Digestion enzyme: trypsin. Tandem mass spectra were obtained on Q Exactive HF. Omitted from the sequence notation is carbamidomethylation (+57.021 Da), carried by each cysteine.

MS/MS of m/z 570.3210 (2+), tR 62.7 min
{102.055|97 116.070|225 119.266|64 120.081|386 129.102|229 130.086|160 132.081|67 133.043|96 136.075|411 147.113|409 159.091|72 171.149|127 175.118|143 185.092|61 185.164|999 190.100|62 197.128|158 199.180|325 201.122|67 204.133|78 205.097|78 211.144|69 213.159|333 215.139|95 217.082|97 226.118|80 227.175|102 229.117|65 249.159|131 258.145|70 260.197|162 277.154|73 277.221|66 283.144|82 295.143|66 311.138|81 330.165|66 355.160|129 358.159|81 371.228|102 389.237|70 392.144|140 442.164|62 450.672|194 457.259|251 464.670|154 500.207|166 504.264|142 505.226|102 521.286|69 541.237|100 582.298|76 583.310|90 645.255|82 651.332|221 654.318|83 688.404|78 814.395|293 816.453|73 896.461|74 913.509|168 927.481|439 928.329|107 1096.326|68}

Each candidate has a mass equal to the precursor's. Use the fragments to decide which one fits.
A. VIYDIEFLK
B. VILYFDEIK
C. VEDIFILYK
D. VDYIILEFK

It's B: VILYFDEIK. Tally of matched b and y ions: 4 for A, 8 for B, 2 for C and 1 for D.

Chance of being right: 99%
Assignments: 102.055 -> imm. E, 120.081 -> imm. F, 129.102 -> y1-18, 130.086 -> y1-17, 136.075 -> imm. Y, 147.113 -> y1, 185.164 -> a2, 199.180 -> internal IL-28, 213.159 -> b2, 227.175 -> internal IL, 249.159 -> internal LY-28, 260.197 -> y2, 277.154 -> internal LY, 283.144 -> internal YF-28, 311.138 -> internal YF, 358.159 -> internal DEI, 371.228 -> y3-18, 389.237 -> y3, 392.144 -> internal FDE, 504.264 -> y4, 505.226 -> internal FDEI, 651.332 -> y5, 814.395 -> y6, 927.481 -> y7